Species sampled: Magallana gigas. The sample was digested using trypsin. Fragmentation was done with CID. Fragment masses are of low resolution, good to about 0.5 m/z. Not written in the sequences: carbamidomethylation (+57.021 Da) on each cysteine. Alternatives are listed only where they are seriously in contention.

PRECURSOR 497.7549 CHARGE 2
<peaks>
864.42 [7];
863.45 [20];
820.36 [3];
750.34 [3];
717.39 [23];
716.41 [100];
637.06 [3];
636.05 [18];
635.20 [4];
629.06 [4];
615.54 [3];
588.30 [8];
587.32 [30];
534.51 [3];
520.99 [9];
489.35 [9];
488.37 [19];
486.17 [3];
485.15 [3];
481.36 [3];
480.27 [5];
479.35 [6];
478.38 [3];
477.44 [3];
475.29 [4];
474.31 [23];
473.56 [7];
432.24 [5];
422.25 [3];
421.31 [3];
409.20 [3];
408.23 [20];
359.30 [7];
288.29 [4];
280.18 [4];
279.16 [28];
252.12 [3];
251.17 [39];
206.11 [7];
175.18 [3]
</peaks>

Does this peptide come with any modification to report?
No modification to report.

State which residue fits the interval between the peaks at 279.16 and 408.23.
A difference of 129.07 is observed; it matches glutamate (E), residue mass 129.04.

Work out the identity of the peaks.
175.18  y1
251.17  a2
279.16  b2
288.29  y2
359.30  y3
408.23  b3
409.20  b3 isotope
432.24  y7^2+
474.31  y4
475.29  y4 isotope
587.32  y5
588.30  y5 isotope
716.41  y6
717.39  y6 isotope
820.36  b7
863.45  y7
864.42  y7 isotope

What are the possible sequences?
MFELDAIR
How sure: firm, 99%

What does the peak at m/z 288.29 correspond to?
That peak, m/z 288.29, is y2: the last 2 residues (IR), charge 1+.